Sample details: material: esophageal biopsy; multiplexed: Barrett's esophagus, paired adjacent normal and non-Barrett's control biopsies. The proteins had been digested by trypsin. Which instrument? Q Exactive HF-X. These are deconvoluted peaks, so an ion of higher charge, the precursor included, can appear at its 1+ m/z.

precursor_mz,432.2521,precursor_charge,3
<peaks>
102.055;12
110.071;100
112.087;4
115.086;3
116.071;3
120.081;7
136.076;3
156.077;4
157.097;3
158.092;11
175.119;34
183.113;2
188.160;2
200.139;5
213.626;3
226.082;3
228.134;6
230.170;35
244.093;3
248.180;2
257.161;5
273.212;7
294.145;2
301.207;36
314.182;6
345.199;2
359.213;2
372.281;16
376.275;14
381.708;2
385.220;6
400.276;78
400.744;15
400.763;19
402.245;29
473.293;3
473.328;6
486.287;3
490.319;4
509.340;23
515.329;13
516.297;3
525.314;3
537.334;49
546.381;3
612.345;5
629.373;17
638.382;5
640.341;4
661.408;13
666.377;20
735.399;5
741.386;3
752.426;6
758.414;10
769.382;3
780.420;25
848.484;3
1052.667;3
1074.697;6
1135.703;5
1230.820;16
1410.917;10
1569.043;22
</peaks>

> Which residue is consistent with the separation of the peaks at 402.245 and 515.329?
The match is leucine or isoleucine (L/I): gap 113.084, residue mass 113.084.

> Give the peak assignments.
{"175.12": "y1 +R", "402.25": "y4 +AGV", "515.33": "y5 +L", "629.37": "y6 +N", "758.41": "y7 +E", "301.21": "b1 +[TMT6plex]-A", "400.28": "b2 +V", "537.33": "b3 +H", "666.38": "b4 +E", "780.42": "b5 +N", "158.09": "y1-NH3", "257.16": "y2-NH3", "314.18": "y3-NH3", "385.22": "y4-NH3", "612.35": "y6-NH3", "741.39": "y7-NH3", "381.71": "b5-H2O^2", "273.21": "a1", "372.28": "a2", "509.34": "a3", "638.38": "a4", "752.43": "a5", "157.10": "internal GV", "200.14": "internal NL-CO", "226.08": "internal EN-H2O", "228.13": "internal NL", "244.09": "internal EN", "102.06": "immonium E", "110.07": "immonium H", "112.09": "immonium R-NH3", "230.17": "tag ion"}

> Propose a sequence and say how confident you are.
{"[TMT6plex]-AVHENLAGVR": "secure"}